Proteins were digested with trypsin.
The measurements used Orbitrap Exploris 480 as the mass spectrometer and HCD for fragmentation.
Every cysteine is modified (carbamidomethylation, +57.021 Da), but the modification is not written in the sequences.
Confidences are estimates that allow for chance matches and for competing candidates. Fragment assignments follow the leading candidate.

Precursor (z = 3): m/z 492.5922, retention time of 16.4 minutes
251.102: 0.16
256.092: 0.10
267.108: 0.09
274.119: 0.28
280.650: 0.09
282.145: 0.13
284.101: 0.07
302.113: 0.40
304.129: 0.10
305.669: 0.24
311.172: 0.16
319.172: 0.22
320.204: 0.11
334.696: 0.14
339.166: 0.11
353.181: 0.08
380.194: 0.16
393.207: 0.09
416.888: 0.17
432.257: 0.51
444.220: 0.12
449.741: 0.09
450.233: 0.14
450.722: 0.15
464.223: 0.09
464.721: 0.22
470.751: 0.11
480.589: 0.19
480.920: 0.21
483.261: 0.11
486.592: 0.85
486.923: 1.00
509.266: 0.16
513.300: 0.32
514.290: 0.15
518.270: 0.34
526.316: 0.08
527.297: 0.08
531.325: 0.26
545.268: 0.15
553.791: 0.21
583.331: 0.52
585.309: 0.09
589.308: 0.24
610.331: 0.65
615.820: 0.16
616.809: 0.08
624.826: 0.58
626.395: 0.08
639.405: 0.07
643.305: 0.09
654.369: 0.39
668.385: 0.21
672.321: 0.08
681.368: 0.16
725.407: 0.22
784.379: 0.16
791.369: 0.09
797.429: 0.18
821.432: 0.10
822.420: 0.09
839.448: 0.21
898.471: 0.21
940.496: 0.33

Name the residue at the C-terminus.
R, that is, arginine.

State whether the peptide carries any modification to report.
The answer is no.

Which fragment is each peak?
583.331 (y5), 654.369 (y6), 725.407 (y7), 839.448 (y8), 940.496 (y9), 470.751 (y9^2+), 527.297 (y10^2+), 251.102 (b2), 319.172 (y6-NH3^2+), 821.432 (y8-H2O), 822.420 (y8-NH3), 304.129 (b3-H2O), 486.592 (parent-H2O^3+), 486.923 (parent-H2O^3+ M+1)

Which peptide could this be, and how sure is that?
YSATITNAAGTIHR (almost certain)

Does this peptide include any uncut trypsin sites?
Zero missed sites.